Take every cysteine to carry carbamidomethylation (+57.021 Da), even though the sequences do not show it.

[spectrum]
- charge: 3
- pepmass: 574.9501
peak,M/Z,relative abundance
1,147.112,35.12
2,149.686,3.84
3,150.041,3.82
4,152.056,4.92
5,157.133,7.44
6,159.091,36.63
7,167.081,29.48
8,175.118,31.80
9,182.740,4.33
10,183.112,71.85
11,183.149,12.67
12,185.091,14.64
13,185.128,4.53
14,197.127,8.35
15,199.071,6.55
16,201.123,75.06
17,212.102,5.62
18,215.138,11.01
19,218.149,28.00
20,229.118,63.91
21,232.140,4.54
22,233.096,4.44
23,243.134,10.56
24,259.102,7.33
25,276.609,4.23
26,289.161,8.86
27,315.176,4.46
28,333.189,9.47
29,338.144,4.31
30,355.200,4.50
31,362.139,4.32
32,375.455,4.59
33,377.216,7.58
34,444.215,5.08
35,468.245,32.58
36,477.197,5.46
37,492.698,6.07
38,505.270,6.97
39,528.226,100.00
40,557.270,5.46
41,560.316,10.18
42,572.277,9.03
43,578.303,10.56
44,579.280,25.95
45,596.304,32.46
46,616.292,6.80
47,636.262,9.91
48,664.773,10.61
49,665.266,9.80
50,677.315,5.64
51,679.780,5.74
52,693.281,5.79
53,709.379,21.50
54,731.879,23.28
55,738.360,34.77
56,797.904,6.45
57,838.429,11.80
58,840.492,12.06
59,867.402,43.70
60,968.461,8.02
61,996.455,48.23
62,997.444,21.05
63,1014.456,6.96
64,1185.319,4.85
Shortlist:
1) EMERPLEEIQSYAK (almost certain)
PTMs: none
Elemental formula: C74H119N19O26S
Calculated mass: 1721.8294 Da
Mass error: -0.6 ppm
Matched intensity: 51%
Bonds covered: 7 of 13
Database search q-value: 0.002
Order not shown by the fragments: E1-M2, E3-E7, S11-Y12
Ions assigned: 147.112: y1, 201.123: y2-NH3, 215.138: int(LE-CO), 218.149: y2, 233.096: a2, 243.134: int(LE), 355.200: y6^2, 362.139: a3, 468.245: y4, 528.226: b4-H2O, 579.280: y5-NH3, 596.304: y5, 709.379: y6, 731.879: y12^2, 738.360: b6-H2O, 838.429: y7, 867.402: b7-H2O, 996.455: b8-H2O, 1014.456: b8

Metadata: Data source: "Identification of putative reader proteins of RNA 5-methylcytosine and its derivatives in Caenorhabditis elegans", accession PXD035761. The biological material was derived from Caenorhabditis elegans. Experimental condition: material: whole worm lysate, RNA bait pulldown; time: gravid adult; medium: NGM plates with E. coli HB101. Enzyme used for proteolysis: trypsin. MS instrument: Q Exactive. Processing: isotope clusters collapsed and converted to charge 1; other peaks left as measured.